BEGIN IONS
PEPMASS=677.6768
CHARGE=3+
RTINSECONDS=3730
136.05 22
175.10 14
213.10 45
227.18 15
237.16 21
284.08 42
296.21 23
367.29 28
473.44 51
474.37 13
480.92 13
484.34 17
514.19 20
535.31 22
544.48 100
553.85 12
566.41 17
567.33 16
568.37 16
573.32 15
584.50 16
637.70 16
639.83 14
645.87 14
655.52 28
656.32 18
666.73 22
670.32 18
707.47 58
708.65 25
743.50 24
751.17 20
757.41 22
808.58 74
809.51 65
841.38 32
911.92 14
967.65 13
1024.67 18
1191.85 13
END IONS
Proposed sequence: QALAEAAGEPDAVTYAGLQR
Confidence: good
Modifications: none
Elemental formula: C87H139N25O31
Monoisotopic mass: 2030.0069 Da
Error: +0.8 ppm
Cleavages seen: 8 of 19
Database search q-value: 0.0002
Marked peaks:
* 136.05 = Y immonium
* 175.10 = y1
* 296.21 = b3-NH3
* 367.29 = b4-NH3
* 473.44 = y4
* 474.37 = y4 13C
* 544.48 = y5
* 553.85 = b12-H2O++
* 566.41 = b6-H2O
* 584.50 = b6
* 655.52 = b7
* 707.47 = y6
* 708.65 = y6 13C
* 751.17 = y15-H2O++
* 808.58 = y7
* 841.38 = b9

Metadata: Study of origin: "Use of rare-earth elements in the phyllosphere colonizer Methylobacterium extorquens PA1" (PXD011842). Taxon: Methylorubrum extorquens PA1. Cleaved with trypsin. These are HCD spectra acquired on Orbitrap Fusion. Expect fragment mass errors of up to 0.5 m/z.